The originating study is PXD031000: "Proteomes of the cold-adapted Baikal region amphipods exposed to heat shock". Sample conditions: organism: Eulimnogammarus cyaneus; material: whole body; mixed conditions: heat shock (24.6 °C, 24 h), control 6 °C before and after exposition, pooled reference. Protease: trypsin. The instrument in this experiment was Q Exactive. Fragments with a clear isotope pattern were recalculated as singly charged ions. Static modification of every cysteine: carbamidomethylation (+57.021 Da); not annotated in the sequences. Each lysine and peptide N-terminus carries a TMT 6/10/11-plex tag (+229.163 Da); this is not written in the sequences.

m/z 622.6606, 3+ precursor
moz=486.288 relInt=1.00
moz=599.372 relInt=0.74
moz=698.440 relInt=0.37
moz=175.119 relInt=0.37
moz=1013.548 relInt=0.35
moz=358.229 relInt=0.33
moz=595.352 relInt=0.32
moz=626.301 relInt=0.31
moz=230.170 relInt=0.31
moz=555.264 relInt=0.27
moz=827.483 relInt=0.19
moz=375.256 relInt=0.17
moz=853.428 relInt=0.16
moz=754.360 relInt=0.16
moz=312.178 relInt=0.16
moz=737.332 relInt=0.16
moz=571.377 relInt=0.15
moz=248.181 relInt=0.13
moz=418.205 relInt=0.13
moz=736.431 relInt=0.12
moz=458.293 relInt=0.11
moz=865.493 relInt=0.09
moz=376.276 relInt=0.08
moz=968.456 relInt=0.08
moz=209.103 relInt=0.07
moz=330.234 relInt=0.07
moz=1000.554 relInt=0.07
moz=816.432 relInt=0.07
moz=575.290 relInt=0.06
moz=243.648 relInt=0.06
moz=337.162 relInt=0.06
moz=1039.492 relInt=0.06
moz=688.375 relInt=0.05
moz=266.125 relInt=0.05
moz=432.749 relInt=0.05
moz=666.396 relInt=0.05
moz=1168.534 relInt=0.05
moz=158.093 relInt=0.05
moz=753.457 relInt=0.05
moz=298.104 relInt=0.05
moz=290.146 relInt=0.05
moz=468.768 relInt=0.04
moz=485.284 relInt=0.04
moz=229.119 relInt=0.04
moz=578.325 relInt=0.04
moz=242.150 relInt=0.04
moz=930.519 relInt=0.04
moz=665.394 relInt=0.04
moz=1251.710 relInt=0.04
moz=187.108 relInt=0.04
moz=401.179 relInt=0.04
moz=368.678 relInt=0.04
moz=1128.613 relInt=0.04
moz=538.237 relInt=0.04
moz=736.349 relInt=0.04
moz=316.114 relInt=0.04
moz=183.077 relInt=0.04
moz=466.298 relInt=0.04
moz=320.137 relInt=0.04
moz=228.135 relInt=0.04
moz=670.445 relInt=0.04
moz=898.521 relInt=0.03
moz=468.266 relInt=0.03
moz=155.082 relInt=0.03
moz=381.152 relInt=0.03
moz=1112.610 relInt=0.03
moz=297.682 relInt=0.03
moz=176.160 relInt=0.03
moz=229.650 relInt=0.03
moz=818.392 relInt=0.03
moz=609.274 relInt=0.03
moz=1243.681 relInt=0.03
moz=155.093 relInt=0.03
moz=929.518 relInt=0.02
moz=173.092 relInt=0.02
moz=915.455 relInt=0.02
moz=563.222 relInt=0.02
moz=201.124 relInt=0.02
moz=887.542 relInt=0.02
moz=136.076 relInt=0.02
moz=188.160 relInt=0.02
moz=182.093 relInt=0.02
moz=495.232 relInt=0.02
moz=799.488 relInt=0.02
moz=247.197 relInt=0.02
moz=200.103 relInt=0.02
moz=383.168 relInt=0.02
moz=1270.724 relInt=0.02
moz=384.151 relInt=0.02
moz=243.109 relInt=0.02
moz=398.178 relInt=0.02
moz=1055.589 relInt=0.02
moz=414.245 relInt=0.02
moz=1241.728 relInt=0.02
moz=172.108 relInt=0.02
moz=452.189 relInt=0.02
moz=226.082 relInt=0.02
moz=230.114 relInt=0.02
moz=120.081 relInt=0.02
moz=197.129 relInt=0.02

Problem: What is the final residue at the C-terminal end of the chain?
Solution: Arginine [R].

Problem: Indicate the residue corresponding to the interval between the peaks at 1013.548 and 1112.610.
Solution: Gap of 99.062 observed, consistent with residue mass 99.068 for valine (V).

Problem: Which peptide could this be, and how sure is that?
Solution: QQLVEADVQAHQDR
Chance of being right: 99%

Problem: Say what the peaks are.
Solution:
m/z 158.093: y1-NH3
m/z 172.108: internal QA-CO
m/z 175.119: y1
m/z 200.103: internal QA
m/z 201.124: internal VE-CO
m/z 209.103: internal AH
m/z 228.135: internal VQ
m/z 229.119: internal VE
m/z 230.170: tag ion
m/z 242.150: internal QL
m/z 266.125: internal HQ
m/z 290.146: y2
m/z 298.104: internal EAD-H2O
m/z 316.114: internal EAD
m/z 330.234: a1
m/z 337.162: internal QAH
m/z 358.229: b1
m/z 368.678: y6-H2O^2
m/z 381.152: internal HQD
m/z 401.179: y3-NH3
m/z 418.205: y3
m/z 452.189: internal AHQD
m/z 458.293: a2
m/z 486.288: b2
m/z 538.237: y4-NH3
m/z 555.264: y4
m/z 571.377: a3
m/z 599.372: b3
m/z 609.274: y5-NH3
m/z 626.301: y5
m/z 670.445: a4
m/z 698.440: b4
m/z 736.349: y6-H2O
m/z 737.332: y6-NH3
m/z 754.360: y6
m/z 799.488: a5
m/z 827.483: b5
m/z 853.428: y7
m/z 898.521: b6
m/z 968.456: y8
m/z 1013.548: b7
m/z 1039.492: y9
m/z 1112.610: b8
m/z 1168.534: y10